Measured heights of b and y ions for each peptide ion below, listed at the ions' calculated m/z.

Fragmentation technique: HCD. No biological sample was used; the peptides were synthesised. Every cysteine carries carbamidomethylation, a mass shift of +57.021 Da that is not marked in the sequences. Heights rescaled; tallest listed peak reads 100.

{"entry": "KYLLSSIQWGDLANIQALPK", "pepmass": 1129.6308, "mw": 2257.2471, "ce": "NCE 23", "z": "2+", "mz": [244.1656, 357.2496, 428.2867, 518.3337, 805.4818, 933.5404, 967.5935, 1008.0516, 1065.5834, 1119.6198, 1139.6418, 1291.6681, 1325.7212, 1453.7798], "abundance": [100, 21, 16, 26, 72, 73, 40, 50, 27, 65, 73, 45, 67, 28], "annotation": ["y2", "y3", "y4", "b4", "b7", "b8", "y9", "b18++", "y19++", "b9", "y11", "b11", "y12", "y13"]}

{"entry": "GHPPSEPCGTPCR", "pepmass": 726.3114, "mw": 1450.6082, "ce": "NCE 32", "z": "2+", "mz": [175.1190, 195.0876, 292.1404, 424.1811, 432.2024, 580.7448, 590.2715, 629.2712, 750.3022, 847.3549, 976.3975, 1063.4296, 1160.4823, 1257.5350], "abundance": [1, 19, 2, 2, 2, 8, 1, 100, 1, 12, 1, 3, 11, 17], "annotation": ["y1", "b2", "b3", "y7++", "y3", "y10++", "y5", "y11++", "y6", "y7", "y8", "y9", "y10", "y11"]}

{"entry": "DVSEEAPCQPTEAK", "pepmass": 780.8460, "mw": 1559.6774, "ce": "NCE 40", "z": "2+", "mz": [147.1128, 215.1026, 218.1499, 302.1347, 347.1925, 431.1772, 448.2402, 465.7211, 545.2930, 560.2198, 631.2570, 673.3515, 833.3822, 930.4349, 1001.4720, 1130.5146, 1346.5892], "abundance": [9, 41, 19, 19, 7, 3, 8, 10, 100, 2, 1, 4, 11, 50, 13, 3, 1], "annotation": ["y1", "b2", "y2", "b3", "y3", "b4", "y4", "y8++", "y5", "b5", "b6", "y6", "y7", "y8", "y9", "y10", "y12"]}

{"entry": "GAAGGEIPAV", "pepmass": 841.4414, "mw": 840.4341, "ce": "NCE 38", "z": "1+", "mz": [129.0659, 189.1234, 200.1030, 257.1244, 286.1761, 314.1459, 399.2602, 443.1885, 556.2725], "abundance": [19, 15, 24, 23, 100, 22, 9, 41, 4], "annotation": ["b2", "y2", "b3", "b4", "y3", "b5", "y4", "b6", "b7"]}

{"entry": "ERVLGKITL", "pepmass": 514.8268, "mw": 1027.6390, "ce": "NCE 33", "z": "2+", "mz": [132.1019, 233.1496, 286.1510, 342.2136, 346.2336, 385.2194, 398.7556, 449.2794, 450.3055, 498.3035, 531.3501, 555.3250, 644.4341, 683.4199, 743.5026, 796.5040, 897.5516], "abundance": [8, 73, 4, 3, 2, 2, 34, 31, 7, 17, 3, 19, 1, 100, 2, 50, 2], "annotation": ["y1", "y2", "b2", "b6++", "y3", "b3", "b7++", "b8++", "y8++", "b4", "y5", "b5", "y6", "b6", "y7", "b7", "b8"]}

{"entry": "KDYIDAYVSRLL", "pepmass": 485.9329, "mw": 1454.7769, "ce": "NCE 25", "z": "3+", "mz": [132.1019, 244.1292, 244.6632, 245.1860, 294.1974, 318.1554, 353.6740, 375.7291, 401.2871, 407.1925, 411.2476, 435.2056, 488.3191, 520.2766, 587.3875, 606.3064, 635.3035, 662.8484, 706.3406, 750.4509, 821.4880, 869.4039, 936.5149, 968.4724], "abundance": [3, 2, 1, 2, 14, 2, 2, 7, 6, 3, 1, 1, 100, 6, 87, 5, 23, 4, 70, 16, 3, 45, 1, 2], "annotation": ["y1", "b2", "y4++", "y2", "y5++", "b5++", "b6++", "y6++", "y3", "b3", "y7++", "b7++", "y4", "b4", "y5", "b10++", "b5", "b11++", "b6", "y6", "y7", "b7", "y8", "b8"]}

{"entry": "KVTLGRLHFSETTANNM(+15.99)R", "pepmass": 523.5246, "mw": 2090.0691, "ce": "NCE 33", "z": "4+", "mz": [175.1190, 228.1707, 275.6237, 302.5275, 311.1423, 322.1544, 329.2183, 351.5503, 361.6661, 380.5610, 423.5752, 436.1973, 453.2876, 457.2578, 526.8218, 550.2402, 570.3378, 621.2773, 634.8591, 654.9987, 685.3830, 722.3250, 735.9068, 771.4254, 823.3727, 828.4468, 905.5679], "abundance": [36, 13, 6, 1, 7, 10, 2, 2, 6, 10, 16, 39, 33, 12, 29, 100, 26, 59, 56, 3, 31, 19, 10, 4, 8, 3, 4], "annotation": ["y1", "b2", "y4++", "b8+++", "y5++", "y2", "b3", "b9+++", "y6++", "b10+++", "b11+++", "y3", "b8++", "b12+++", "b9++", "y4", "b10++", "y5", "b11++", "y17+++", "b12++", "y6", "b13++", "b14++", "y7", "b15++", "b8"]}

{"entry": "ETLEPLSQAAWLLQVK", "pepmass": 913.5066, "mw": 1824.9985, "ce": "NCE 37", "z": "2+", "mz": [147.1128, 231.0975, 246.1812, 344.1816, 374.2398, 473.2242, 487.3239, 600.4079, 677.3981, 786.4872, 857.5244, 928.5615, 1056.6200, 1143.6521, 1256.7361, 1353.7889, 1482.8315], "abundance": [30, 100, 52, 46, 53, 13, 99, 74, 7, 58, 50, 42, 15, 53, 9, 53, 3], "annotation": ["y1", "b2", "y2", "b3", "y3", "b4", "y4", "y5", "y12++", "y6", "y7", "y8", "y9", "y10", "y11", "y12", "y13"]}

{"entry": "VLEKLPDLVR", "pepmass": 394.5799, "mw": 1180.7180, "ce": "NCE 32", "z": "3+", "mz": [175.1190, 213.1598, 274.1874, 300.1792, 342.2024, 356.7213, 387.2714, 420.7687, 470.2973, 502.2984, 541.8320, 583.3813, 599.3511, 712.4352, 840.5302, 969.5728], "abundance": [9, 5, 4, 8, 1, 1, 24, 3, 1, 9, 1, 1, 100, 30, 10, 2], "annotation": ["y1", "b2", "y2", "y5++", "b3", "y6++", "y3", "y7++", "b4", "y4", "y9++", "b5", "y5", "y6", "y7", "y8"]}